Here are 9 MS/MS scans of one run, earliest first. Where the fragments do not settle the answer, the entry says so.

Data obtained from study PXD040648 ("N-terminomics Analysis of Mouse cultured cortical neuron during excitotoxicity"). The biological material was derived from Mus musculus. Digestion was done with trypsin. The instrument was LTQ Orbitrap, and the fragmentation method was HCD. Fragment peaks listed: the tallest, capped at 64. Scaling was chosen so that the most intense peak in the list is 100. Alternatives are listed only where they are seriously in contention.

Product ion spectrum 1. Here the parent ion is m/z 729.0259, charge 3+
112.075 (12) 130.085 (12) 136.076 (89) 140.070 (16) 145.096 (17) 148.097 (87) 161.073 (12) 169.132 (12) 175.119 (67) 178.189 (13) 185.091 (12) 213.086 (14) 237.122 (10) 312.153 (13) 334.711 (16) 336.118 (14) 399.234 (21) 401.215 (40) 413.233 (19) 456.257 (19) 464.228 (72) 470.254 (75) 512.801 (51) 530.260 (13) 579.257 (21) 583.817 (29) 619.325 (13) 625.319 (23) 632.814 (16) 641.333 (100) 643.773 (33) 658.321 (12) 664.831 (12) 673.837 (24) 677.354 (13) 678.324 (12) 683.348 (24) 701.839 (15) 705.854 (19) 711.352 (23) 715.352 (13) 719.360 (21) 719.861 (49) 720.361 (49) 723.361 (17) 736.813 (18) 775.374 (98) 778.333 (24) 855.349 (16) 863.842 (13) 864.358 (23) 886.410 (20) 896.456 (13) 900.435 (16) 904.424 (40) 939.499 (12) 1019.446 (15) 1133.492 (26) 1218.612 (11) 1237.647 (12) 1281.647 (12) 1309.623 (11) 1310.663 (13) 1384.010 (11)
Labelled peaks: y1 (175.119); y4 (464.228); y5 (579.257); y6 (678.324); y7 (775.374); y8 (904.424); y9 (1019.446); y10 (1133.492); y16++ (900.435); b8++ (413.233); b9 (939.499); b9++ (470.254); b11++ (583.817); b12 (1281.647); b12++ (641.333); b13++ (705.854); y8-H2O (886.410); y13-NH3++ (736.813); b12-NH3++ (632.814); a2 (145.096); precursor-NH3+++ (723.361); int PVD (312.153)
Leading candidate: TAGRPGK[Dimethyl]ENINDEPVDMSAR, probable
Chemical formula: C89H149N29O33S

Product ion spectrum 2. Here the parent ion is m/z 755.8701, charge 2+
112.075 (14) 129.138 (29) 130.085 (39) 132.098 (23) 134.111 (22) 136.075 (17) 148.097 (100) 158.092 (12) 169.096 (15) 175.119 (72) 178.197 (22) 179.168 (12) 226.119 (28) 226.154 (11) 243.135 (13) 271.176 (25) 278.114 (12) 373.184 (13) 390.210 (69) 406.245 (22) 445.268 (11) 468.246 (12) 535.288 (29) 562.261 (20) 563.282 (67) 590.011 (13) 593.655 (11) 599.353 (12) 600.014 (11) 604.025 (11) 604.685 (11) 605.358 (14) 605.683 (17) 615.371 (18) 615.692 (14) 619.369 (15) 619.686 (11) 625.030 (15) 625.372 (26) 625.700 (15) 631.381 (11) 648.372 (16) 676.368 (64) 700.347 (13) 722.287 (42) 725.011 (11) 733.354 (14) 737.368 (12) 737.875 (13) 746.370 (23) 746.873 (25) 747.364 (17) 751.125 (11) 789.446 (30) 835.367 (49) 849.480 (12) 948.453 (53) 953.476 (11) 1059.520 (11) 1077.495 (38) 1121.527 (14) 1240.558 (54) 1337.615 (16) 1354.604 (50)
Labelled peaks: y1 (175.119); y3 (390.210); y5 (562.261); y6 (722.287); y7 (835.367); y8 (948.453); y9 (1077.495); y10 (1240.558); y11 (1354.604); b2 (271.176); b4 (563.282); b5 (676.368); b6 (789.446); b9 (1121.527); y1-NH3 (158.092); y3-NH3 (373.184); a1 (129.138); a3 (406.245); a4 (535.288); a5 (648.372); precursor-H2O++ (746.873); precursor-NH3++ (747.364); int EL (243.135); int NY (278.114); Imm-Y (136.075)
Leading candidate: K[Dimethyl]NYELLC[Carbamidomethyl]GDNTR, favoured; [Dimethyl]-KNYELLC[Carbamidomethyl]GDNTR, outside chance
The doubt is over which residue is modified.

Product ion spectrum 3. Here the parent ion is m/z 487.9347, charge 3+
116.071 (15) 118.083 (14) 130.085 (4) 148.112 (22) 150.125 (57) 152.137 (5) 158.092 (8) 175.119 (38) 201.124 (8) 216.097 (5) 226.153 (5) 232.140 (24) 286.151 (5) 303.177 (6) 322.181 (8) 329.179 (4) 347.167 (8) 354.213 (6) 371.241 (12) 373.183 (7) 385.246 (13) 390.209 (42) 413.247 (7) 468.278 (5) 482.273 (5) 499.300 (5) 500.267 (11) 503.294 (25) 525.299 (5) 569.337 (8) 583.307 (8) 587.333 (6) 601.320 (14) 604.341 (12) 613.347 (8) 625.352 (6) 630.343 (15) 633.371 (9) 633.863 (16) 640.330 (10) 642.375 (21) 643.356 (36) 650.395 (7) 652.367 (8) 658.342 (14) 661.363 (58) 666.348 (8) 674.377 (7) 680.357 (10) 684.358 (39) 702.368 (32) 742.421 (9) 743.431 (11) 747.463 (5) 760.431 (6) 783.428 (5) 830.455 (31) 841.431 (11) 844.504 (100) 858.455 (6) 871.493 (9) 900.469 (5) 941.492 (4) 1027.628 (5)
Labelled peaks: y1 (175.119); y2 (303.177); y3 (390.209); y4 (503.294); y5 (604.341); y6 (661.363); y7 (760.431); b3 (385.246); b4 (500.267); b5 (601.320); b6 (702.368); b8 (858.455); y1-NH3 (158.092); y2-NH3 (286.151); y3-NH3 (373.183); y6-H2O (643.356); y6-H2O++ (322.181); y7-H2O (742.421); b5-H2O (583.307); b6-H2O (684.358); b7-H2O (783.428); b8-NH3 (841.431); b9-H2O (941.492); a2 (201.124); int SQ (216.097)
Leading candidate: DIK[Dimethyl]DTTVGTLSQR, probable
Chemical formula: C61H108N18O23

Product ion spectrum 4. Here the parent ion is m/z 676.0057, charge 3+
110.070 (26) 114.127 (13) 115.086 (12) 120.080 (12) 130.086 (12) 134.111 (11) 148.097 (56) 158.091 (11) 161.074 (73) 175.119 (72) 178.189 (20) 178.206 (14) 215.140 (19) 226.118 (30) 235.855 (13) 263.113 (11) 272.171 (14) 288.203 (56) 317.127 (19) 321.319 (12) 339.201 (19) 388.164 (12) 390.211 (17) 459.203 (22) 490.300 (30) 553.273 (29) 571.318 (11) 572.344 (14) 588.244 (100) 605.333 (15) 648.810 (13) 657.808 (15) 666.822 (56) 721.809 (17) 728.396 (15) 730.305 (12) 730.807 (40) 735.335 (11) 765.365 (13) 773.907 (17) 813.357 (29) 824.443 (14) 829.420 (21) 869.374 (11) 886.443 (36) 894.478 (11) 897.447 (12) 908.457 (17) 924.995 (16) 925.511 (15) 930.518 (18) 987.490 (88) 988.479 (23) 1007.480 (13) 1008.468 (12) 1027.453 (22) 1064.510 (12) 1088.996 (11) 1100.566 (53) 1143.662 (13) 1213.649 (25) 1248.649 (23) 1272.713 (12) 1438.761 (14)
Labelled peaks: y1 (175.119); y2 (288.203); y4 (490.300); y5 (605.333); y7 (829.420); y8 (886.443); y9 (987.490); y10 (1100.566); y11 (1213.649); y13 (1438.761); b2 (317.127); b3 (388.164); b4 (459.203); b5 (588.244); b7 (813.357); y1-NH3 (158.091); a1 (161.074); int IT (215.140); int PQ (226.118); int PQI (339.201); Imm-H (110.070)
Leading candidate: [Dimethyl]-C[Carbamidomethyl]QAAEPQIITGSHDTTIR, probable
Chemical formula: C84H140N26O30S

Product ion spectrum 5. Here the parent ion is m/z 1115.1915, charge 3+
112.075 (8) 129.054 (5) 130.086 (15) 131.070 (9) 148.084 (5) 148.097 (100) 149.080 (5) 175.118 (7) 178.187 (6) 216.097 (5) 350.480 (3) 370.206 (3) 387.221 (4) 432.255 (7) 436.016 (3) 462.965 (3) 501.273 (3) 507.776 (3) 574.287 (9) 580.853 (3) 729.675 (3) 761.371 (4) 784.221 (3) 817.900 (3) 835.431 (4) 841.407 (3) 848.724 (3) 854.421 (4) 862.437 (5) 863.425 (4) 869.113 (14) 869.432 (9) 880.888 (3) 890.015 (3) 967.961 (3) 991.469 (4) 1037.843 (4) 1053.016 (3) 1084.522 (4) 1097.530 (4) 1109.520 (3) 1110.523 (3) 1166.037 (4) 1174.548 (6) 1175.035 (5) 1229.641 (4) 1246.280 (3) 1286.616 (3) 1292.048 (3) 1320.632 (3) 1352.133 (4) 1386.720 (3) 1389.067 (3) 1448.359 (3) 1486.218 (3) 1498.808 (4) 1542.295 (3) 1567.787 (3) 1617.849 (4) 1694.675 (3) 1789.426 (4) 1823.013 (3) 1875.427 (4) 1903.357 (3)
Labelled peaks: no ion series assigned
Leading candidate: no confident match

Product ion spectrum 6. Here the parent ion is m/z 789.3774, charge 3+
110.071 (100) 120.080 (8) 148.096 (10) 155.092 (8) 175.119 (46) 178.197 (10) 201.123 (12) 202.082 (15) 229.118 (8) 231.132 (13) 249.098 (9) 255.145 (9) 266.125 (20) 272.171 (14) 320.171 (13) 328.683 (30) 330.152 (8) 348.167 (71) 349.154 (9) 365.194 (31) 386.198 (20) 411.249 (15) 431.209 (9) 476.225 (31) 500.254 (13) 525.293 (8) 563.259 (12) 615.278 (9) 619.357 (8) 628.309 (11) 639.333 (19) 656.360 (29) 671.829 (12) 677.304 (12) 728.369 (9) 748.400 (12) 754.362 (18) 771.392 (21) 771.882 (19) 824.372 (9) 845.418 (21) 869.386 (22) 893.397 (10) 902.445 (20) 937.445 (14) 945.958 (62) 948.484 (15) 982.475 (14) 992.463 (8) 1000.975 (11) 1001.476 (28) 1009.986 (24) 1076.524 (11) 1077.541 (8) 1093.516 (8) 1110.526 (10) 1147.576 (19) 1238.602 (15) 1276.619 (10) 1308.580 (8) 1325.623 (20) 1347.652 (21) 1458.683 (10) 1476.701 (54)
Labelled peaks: y1 (175.119); y5 (656.360); y5++ (328.683); y6 (771.392); y6++ (386.198); y8++ (500.254); y11++ (628.309); y12++ (671.829); y13++ (728.369); y14++ (771.882); y15++ (845.418); y16++ (902.445); y17++ (945.958); y18++ (1009.986); b3 (348.167); b4 (476.225); b5 (563.259); b6 (677.304); b7 (824.372); y3-NH3 (411.249); y4-NH3 (525.293); y5-NH3 (639.333); y6-NH3 (754.362); y7-NH3 (869.386); y8-NH3 (982.475); y9-NH3 (1110.526); y11-NH3 (1238.602); y12-NH3 (1325.623); y17-NH3++ (937.445); y18-H2O++ (1000.975); y18-NH3++ (1001.476); b8-H2O (893.397); b10-H2O (1093.516); a3 (320.171); int SL (201.123); int SN (202.082); int ID (229.118); int HQ (266.125); int SNF (349.154); Imm-H (110.071); Imm-F (120.080)
Leading candidate: N[Ammonia-loss]LHQSNFSLSGAQIDDNNPRR, uncertain; NLHQ[Ammonia-loss]SNFSLSGAQIDDNNPRR, outside chance
The doubt is over which residue is modified.

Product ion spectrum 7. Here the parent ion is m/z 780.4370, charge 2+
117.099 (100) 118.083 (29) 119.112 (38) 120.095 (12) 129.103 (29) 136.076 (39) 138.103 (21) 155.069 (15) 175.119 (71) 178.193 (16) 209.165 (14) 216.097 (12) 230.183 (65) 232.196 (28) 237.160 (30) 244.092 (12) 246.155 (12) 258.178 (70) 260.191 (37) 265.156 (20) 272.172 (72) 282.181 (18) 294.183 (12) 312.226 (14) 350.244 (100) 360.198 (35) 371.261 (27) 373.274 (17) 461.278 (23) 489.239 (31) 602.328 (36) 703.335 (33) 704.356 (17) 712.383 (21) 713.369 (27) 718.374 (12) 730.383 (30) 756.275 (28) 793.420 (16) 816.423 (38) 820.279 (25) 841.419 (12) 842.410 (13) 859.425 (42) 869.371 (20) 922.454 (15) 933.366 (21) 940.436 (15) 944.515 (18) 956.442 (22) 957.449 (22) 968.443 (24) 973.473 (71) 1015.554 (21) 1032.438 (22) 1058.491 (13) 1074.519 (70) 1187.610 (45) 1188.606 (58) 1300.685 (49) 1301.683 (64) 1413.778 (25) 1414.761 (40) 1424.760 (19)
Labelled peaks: y1 (175.119); y2 (246.155); y3 (360.198); y4 (489.239); y5 (602.328); y6 (730.383); y7 (859.425); y8 (973.473); y9 (1074.519); y10 (1187.610); y11 (1300.685); y12 (1413.778); b2 (260.191); b3 (373.274); y6-H2O (712.383); y7-H2O (841.419); y7-NH3 (842.410); y8-NH3 (956.442); a1 (119.112); a2 (232.196); y8-NH3 iso1 (957.449); y10 iso1 (1188.606); y11 iso1 (1301.683)
Leading candidate: [Dimethyl:2H(4)]-NILLTNEQLENAR, probable
Chemical formula: C66H110[2H]4N20O23

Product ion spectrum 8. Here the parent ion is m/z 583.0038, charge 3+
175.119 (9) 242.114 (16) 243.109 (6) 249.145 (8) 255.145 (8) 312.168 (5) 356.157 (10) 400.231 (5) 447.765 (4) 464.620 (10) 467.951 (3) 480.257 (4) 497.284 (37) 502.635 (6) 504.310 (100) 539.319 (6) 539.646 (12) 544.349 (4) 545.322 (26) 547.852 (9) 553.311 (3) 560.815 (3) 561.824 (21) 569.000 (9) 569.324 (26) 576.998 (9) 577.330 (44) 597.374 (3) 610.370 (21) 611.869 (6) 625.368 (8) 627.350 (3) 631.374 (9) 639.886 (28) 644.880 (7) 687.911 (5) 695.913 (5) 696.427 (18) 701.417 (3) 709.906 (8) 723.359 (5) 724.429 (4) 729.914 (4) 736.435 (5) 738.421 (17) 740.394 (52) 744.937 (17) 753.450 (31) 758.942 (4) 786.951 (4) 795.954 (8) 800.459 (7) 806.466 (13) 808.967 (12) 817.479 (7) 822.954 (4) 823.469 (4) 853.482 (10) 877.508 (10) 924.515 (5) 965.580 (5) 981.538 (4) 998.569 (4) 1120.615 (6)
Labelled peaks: no ion series assigned
Leading candidate: no confident match

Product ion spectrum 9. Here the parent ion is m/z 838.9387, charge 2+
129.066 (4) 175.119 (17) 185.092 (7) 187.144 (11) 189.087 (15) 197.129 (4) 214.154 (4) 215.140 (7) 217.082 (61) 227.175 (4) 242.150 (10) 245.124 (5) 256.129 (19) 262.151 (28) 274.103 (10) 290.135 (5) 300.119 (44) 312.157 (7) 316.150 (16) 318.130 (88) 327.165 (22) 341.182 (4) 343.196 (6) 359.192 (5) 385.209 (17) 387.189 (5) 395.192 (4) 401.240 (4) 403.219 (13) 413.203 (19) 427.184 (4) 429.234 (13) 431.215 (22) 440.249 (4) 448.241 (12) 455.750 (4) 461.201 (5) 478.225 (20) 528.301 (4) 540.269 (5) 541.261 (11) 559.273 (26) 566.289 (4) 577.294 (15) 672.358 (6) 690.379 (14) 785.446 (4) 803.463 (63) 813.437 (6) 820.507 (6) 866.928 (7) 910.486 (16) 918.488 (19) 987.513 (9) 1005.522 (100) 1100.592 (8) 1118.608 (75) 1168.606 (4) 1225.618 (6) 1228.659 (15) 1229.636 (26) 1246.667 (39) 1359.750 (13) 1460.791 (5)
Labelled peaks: no ion series assigned
Leading candidate: no reliable match